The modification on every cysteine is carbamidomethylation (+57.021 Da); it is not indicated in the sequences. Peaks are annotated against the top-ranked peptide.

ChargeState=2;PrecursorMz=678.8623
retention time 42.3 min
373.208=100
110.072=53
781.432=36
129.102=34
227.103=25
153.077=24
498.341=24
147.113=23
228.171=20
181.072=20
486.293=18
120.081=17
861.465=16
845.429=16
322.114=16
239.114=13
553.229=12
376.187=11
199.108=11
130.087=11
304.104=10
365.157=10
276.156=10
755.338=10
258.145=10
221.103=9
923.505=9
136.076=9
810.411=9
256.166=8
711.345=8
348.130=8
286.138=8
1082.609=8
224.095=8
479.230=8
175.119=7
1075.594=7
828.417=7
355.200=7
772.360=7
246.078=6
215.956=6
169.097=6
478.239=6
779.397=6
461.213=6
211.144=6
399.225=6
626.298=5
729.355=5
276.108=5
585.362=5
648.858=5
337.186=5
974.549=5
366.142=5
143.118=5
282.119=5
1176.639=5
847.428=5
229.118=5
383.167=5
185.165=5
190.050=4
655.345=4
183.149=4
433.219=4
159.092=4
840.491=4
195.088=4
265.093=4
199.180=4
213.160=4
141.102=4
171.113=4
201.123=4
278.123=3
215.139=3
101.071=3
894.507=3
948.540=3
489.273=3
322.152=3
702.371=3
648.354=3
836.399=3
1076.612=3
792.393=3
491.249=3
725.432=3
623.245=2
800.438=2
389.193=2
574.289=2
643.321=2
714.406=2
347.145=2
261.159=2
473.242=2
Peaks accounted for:
- y1, 147.11
- y2, 276.16
- y3, 373.21
- y4, 486.29
- y5, 585.36
- y6, 714.41
- y7, 861.47
- y8, 974.55
- y9, 1075.59
- y10, 1176.64
- b1, 181.07
- b2, 282.12
- b3, 383.17
- b5, 643.32
- b6, 772.36
- y1-H2O, 129.10
- y1-NH3, 130.09
- y2-H2O, 258.15
- y3-H2O, 355.20
- b3-H2O, 365.16
- b4-H2O, 478.24
- a1, 153.08
- internal LP-CO, 183.15
- internal VL-CO, 185.17
- internal PE-CO, 199.11
- internal EV-CO, 201.12
- internal LP, 211.14
- internal VL, 213.16
- internal TI, 215.14
- internal PE, 227.10
- internal EV, 229.12
- internal IF, 261.16
- internal FEV, 376.19
- internal IFEV, 489.27
- internal TIFE, 491.25
- immonium H, 110.07
- immonium F, 120.08
Rank 1: [+43.0058]-HTTIFEVLPEK
Match confidence: fairly confident
Alternatives: none close
Modifications: carbamylation on the N-terminus | Chemical formula: C62H97N15O19 | Theoretical neutral mass: 1355.7085 Da | Precursor mass error: +1.1 ppm | Bonds covered: 10 of 10 | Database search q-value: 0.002 | Residues the ladder does not order: none

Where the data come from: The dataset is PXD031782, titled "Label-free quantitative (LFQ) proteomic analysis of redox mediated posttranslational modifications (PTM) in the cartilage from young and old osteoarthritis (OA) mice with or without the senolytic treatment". The sample was taken from Mus musculus. Sample details: strain: C57BL/6; material: knee joint cartilage; health: osteoarthritis (anterior cruciate ligament transection). Proteins were proteolysed with trypsin. Recorded on Q Exactive HF.